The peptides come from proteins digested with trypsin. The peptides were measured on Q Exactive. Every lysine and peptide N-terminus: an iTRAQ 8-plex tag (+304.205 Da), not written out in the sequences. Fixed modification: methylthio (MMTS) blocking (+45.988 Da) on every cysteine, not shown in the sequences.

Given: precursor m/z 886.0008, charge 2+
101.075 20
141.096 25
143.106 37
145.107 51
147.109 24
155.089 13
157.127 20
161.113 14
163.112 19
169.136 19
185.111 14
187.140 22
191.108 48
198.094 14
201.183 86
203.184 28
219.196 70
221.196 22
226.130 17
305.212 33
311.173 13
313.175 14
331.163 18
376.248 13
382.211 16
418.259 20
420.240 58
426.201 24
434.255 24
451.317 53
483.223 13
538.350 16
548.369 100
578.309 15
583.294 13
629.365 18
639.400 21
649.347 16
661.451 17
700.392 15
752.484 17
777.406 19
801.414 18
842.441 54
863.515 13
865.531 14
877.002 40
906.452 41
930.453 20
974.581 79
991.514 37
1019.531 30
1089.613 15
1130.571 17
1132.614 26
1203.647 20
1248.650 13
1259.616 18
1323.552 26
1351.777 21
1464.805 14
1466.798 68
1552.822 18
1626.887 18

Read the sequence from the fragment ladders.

In neutral form, the 2+ precursor at m/z 886.0008 has a mass of 1769.987 Da.

The y ladder begins at 19.018 (water plus a proton) and is read from the C-terminus:
y1 451.317: +432.299 = K(+304.21)
y2 538.350: +87.033 = S
y3 639.400: +101.050 = T
y4 752.484: +113.084 = L/I
y 1351.777: +599.293 = a stretch of undetermined residues
The gap from the last y ion to the whole peptide (MH+) is 419.22, which corresponds to D with the terminal +304.21

b ladder from the N-terminus, baseline proton = 1.007:
b1 420.240: +419.233 = D with the terminal +304.21
b3 578.309: +158.069 = possibly A + S, or G + T
b4 649.347: +71.038 = A
b5 777.406: +128.059 = Q
b6 906.452: +129.046 = E
b7 1019.531: +113.079 = L/I
b8 1132.614: +113.083 = L/I
Interval from the last b ion to the full peptide (MH+ less H2O): 620.37 = a stretch of undetermined residues

Putting the steps together: D[158.069]AQELLTSK. This is not a full sequence. L = Leu or Ile.

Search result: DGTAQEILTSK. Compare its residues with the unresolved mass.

The gap of 158.069 is GT, calculated 158.069.
Calculated mass 1769.998 Da; observed 1769.987 Da.

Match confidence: probable, 90%
Fragment annotation: 305.212 = tag ion; 420.240 = b1; 451.317 = y1; 538.350 = y2; 578.309 = b3; 639.400 = y3; 649.347 = b4; 752.484 = y4; 777.406 = b5; 877.002 = parent-18^2; 906.452 = b6; 1019.531 = b7; 1132.614 = b8; 1351.777 = y10